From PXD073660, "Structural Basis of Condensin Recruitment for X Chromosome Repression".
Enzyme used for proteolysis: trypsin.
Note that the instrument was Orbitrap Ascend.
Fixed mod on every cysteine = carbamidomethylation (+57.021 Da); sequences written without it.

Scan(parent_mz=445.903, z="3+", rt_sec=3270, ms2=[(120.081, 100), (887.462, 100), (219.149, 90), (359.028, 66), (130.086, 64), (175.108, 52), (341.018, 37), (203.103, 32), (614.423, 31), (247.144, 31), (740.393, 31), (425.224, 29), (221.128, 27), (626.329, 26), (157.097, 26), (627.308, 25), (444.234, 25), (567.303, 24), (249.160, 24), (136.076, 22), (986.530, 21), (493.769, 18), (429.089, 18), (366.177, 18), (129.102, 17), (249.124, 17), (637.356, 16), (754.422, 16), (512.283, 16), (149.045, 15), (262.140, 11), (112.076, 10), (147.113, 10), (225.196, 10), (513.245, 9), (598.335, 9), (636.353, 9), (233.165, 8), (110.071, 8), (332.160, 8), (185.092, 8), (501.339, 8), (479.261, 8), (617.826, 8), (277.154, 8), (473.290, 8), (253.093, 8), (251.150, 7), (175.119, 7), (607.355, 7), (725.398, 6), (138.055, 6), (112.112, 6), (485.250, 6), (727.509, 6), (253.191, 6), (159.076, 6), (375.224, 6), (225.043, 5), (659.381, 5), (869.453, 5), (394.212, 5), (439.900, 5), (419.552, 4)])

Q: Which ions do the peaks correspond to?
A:
y2 +KD: 262.140
y3 +L: 375.224
y4 +H: 512.283
y5 +D: 627.308
y6 +L: 740.393
y7 +F: 887.462
y7 2+: 444.234
y8 +V: 986.530
y8 2+: 493.769
y9 2+ +F: 567.303
y10 2+ +T: 617.826
b2 +TT: 203.103
y7-H2O: 869.453
b2-H2O: 185.092
b3-H2O: 332.160
a2: 175.108
parent-H2O 3+: 439.900
int(LDH): 366.177
int(FVF): 394.212
int(LDHL): 479.261
int(FLDH): 513.245
imm(H): 110.071
imm(F): 120.081

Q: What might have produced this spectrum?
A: TTFVFLDHLKD [high]